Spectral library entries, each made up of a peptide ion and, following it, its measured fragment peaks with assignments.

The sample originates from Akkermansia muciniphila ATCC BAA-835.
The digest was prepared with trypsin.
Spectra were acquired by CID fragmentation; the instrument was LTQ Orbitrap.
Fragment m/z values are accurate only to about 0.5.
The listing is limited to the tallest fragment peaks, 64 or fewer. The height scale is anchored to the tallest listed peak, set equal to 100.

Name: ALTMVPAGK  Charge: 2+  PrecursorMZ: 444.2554
184.9; 3 <b2>
285.9; 1
352.2; 2 <y7^2>
372.1; 2
416.8; 1
435.2; 100 <prec-18^2>
435.9; 3
471.2; 2 <y5>
515.9; 3 <b5>
602.2; 3 <y6>
702.7; 1
703.3; 13 <y7>
Confidence: 99%